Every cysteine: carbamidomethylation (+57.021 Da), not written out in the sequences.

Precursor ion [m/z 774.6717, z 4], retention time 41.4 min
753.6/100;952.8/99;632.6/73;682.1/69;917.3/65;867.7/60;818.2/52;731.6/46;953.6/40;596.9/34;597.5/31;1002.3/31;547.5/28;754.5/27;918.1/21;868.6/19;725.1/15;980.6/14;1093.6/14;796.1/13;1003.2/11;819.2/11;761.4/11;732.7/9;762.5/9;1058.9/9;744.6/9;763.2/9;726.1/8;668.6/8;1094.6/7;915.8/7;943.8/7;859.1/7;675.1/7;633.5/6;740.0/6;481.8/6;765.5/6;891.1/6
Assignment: VPVPTGSLTQLVAVVEGTVTAEQVNEAMKK, 0.90
Modified residues: none | Elemental formula: C135H231N35O45S | Theoretical neutral mass: 3094.6584 Da | Mass error: -0.2 ppm | Explained intensity: 56% | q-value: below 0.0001 | Organism: Eubacterium limosum | Precursor neutral mass: 3094.658 Da
Ion assignments: 725.1 -> y13++ | 753.6 -> y14++ | 818.2 -> y15++ | 867.7 -> y16++ | 917.3 -> y17++ | 952.8 -> y18++ | 1002.3 -> y19++ | 668.6 -> y19+++ | 1058.9 -> y20++ | 980.6 -> b10 | 1093.6 -> b11 | 547.5 -> b11++ | 731.6 -> b15++ | 796.1 -> b16++ | 915.8 -> b19-H2O++ | 1094.6 -> b11 M+1

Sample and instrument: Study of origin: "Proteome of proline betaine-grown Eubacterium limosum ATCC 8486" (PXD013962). organism=Eubacterium limosum. Recorded for this sample: strain: ATCC 8486; material: cells; medium: defined medium with 50 mM proline betaine; treatment: growth substrate proline betaine. The enzyme used for digestion was trypsin. What were the spectra measured on? Orbitrap Fusion. Fragment masses are of low resolution, good to about 0.5 m/z.